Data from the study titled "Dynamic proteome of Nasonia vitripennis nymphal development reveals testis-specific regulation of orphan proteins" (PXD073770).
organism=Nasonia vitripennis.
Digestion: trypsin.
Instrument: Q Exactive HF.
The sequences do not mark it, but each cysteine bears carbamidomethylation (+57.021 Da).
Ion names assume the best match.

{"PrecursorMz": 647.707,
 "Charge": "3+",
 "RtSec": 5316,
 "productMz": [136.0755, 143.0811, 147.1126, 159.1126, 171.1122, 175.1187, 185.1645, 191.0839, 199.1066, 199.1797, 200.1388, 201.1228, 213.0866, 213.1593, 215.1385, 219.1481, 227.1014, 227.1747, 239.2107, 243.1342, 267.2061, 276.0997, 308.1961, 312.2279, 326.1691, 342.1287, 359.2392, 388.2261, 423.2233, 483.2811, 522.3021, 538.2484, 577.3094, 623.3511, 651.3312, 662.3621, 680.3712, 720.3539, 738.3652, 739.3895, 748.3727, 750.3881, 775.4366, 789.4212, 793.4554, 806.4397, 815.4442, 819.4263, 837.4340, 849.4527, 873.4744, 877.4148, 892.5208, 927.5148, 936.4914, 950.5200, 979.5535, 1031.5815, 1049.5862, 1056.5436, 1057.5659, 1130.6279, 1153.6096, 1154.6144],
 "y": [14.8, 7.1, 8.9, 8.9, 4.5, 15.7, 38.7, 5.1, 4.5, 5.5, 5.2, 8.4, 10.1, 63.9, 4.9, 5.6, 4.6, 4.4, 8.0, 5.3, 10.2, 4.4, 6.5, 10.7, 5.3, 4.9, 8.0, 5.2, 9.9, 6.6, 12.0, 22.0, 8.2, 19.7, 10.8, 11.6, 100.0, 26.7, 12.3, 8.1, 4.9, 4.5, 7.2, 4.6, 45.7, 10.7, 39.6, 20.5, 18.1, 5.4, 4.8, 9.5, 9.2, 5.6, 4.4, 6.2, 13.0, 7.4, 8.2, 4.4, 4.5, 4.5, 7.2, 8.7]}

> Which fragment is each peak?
{"136.0755": "imm(Y)", "171.1122": "IG internal", "175.1187": "y1", "185.1645": "a2", "201.1228": "LS internal", "213.1593": "b2", "308.1961": "PPI internal", "312.2279": "b3", "326.1691": "PID internal", "359.2392": "y3", "388.2261": "y7-H2O++", "423.2233": "PPID internal", "522.3021": "y4", "538.2484": "PPIDD internal", "623.3511": "y5", "651.3312": "PPIDDL internal", "662.3621": "y6-H2O", "680.3712": "y6", "793.4554": "y7", "806.4397": "y15-H2O++", "815.4442": "y15++", "892.5208": "y8", "979.5535": "y9", "1031.5815": "b10-H2O", "1049.5862": "b10"}

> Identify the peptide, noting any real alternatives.
VLVPPIDDLSVIGTYIAR (high)

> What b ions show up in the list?
b2, b3 and b10.

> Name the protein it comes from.
Integral membrane protein 2 (A0A7M7PXK9), residues 226 to 243.